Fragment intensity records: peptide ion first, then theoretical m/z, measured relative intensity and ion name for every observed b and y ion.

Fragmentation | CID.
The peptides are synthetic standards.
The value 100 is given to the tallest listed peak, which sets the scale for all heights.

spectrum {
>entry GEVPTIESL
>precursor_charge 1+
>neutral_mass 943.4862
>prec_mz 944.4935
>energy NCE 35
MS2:
- 461.261/1 y4
- 484.240/4 b5
- 597.324/35 b6
- 659.361/100 y6
- 726.367/32 b7
- 758.429/12 y7
- 813.399/68 b8
- 887.472/1 y8
}

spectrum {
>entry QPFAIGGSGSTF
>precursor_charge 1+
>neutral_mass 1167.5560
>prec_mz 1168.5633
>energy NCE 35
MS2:
- 354.166/3 y3
- 411.187/12 y4
- 444.224/1 b4
- 498.219/3 y5
- 555.241/15 y6
- 557.308/19 b5
- 612.262/100 y7
- 614.330/12 b6
- 671.351/7 b7
- 725.346/50 y8
- 758.383/12 b8
- 796.384/37 y9
- 815.405/7 b9
- 902.437/16 b10
- 943.452/35 y10
- 1003.484/41 b11
- 1040.505/10 y11
}

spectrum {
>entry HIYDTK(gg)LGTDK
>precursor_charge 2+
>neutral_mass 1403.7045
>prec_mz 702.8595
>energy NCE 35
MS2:
- 251.150/28 b2
- 262.140/3 y2
- 363.187/2 y3
- 414.214/3 b3
- 420.209/7 y4
- 438.743/3 y7 2+
- 529.241/14 b4
- 533.293/10 y5
- 572.293/2 b9 2+
- 577.788/6 y9 2+
- 630.288/10 b5
- 634.330/9 y10 2+
- 775.431/6 y6
- 872.426/7 b6
- 876.479/22 y7
- 985.510/9 b7
- 991.505/15 y8
- 1042.532/2 b8
- 1143.579/7 b9
- 1154.569/100 y9
- 1258.606/7 b10
- 1267.653/10 y10
}

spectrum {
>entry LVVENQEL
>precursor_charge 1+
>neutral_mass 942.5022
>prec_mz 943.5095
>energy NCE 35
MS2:
- 312.228/1 b3
- 389.203/3 y3
- 441.271/3 b4
- 503.246/15 y4
- 555.314/15 b5
- 632.289/19 y5
- 683.372/58 b6
- 731.357/49 y6
- 812.415/100 b7
- 830.425/4 y7
}